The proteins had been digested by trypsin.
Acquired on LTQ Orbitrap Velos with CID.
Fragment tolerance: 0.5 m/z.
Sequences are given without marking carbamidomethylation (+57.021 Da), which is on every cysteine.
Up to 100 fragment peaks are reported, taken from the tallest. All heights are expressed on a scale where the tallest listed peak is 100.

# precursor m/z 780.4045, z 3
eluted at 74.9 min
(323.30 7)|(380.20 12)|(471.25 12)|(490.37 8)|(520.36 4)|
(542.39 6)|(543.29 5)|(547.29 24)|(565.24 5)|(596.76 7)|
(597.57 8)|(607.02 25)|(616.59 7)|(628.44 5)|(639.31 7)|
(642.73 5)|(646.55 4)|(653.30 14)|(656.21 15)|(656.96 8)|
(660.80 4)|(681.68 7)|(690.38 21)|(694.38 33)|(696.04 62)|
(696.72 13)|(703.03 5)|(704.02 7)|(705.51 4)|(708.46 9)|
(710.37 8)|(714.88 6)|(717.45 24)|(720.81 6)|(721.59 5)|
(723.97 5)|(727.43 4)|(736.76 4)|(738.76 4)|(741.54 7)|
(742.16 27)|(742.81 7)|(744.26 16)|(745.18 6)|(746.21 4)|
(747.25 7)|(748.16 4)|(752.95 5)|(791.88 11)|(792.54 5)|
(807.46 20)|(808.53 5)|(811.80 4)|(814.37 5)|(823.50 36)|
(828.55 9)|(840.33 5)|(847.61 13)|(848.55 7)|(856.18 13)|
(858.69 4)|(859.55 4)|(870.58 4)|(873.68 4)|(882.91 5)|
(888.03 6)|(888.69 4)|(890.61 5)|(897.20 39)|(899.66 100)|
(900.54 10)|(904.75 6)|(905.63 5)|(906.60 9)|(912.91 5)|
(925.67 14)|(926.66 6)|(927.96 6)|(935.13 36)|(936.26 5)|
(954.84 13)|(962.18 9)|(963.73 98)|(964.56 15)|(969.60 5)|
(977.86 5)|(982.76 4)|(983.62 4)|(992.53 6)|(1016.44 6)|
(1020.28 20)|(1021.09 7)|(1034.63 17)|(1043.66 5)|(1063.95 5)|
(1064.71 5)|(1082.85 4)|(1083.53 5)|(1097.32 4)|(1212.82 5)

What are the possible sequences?
SGHLGLPLGCAEIGAVLFGDSLR
Confidence: fairly confident

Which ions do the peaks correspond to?
  490.37 y(4)
  547.29 y(5)
  694.38 y(6)
  807.46 y(7)
  906.60 y(8)
  1034.63 y(10)
  565.24 b(6)
  992.53 b(10)
  653.30 b(13)++
  717.45 b(15)++
  823.50 b(17)++
  897.20 b(18)++
  925.67 b(19)++
  708.46 b(15)-H2O++
  808.53 y(7) iso1